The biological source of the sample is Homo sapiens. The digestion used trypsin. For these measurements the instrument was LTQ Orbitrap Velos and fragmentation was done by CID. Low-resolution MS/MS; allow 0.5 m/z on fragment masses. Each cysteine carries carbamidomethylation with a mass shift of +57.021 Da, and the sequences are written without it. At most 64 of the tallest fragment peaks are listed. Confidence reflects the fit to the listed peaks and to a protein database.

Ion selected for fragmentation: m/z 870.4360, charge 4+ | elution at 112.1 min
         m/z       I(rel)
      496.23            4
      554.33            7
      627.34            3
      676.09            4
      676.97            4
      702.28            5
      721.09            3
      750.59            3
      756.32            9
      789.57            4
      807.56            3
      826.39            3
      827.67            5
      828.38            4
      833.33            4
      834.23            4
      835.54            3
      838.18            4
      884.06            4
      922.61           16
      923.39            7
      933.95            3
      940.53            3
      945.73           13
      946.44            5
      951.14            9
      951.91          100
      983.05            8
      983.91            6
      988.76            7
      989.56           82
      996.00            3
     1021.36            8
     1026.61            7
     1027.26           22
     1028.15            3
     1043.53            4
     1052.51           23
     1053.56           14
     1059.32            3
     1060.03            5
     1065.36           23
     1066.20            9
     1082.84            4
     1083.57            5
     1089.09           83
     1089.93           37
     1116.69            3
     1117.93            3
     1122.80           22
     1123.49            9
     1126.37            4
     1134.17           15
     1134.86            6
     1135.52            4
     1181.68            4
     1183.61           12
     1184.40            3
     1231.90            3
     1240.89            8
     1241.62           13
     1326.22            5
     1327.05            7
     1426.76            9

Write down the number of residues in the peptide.
The peptide is 30 residues long.

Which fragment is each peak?
- y17^2, 1052.51
- y18^2 +Y, 1134.17
- y18^3, 756.32
- y19^2 +V, 1183.61
- y22^2 +GID, 1326.22
- y23^3 +N, 922.61
- y24^3 +S, 951.91
- y25^3 +L, 989.56
- y26^3 +L, 1027.26
- y27^3 +D, 1065.36
- y28^3 +A, 1089.09
- y29^3 +T, 1122.80
- b6, 627.34
- b8 +SN, 828.38
- b5-H2O, 496.23

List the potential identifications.
#1 ITADLLSNGIDVYPQK[Label:13C(6)15N(2)]EFDEDSEDR[Label:13C(6)15N(4)]LVNEK[Label:13C(6)15N(2)] (99%)

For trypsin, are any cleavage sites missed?
No.